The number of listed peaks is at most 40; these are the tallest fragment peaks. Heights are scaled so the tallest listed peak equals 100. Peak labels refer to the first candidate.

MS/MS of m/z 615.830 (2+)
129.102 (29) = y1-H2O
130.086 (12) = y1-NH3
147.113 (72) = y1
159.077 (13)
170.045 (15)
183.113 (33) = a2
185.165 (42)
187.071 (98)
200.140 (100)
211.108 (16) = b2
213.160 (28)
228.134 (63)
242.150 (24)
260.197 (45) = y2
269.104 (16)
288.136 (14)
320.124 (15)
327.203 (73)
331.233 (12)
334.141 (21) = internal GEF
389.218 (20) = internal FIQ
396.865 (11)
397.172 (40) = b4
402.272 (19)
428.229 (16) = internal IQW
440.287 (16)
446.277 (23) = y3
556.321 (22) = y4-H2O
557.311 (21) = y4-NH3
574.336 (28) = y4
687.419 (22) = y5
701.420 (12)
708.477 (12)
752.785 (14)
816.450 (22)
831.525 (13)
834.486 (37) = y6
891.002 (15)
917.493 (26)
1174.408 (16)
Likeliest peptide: [Gln->pyro-Glu]-QVGEFIQWLK
Confidence: 99%
Not ruled out: nothing close
PTMs: cyclisation to pyroglutamate on the N-terminus
Calculated mass: 1229.6445 Da
Explained intensity: 40%
Bonds covered: 7 of 9
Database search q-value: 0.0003
Measured neutral mass: 1229.645 Da
Order not shown by the fragments: Q1-V2, G3-E4

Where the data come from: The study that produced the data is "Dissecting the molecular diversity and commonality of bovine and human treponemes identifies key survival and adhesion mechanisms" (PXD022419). Conditions of this sample: organism: Treponema phagedenis; material: cell pellet. Digestion: trypsin. Acquisition instrument: Q Exactive.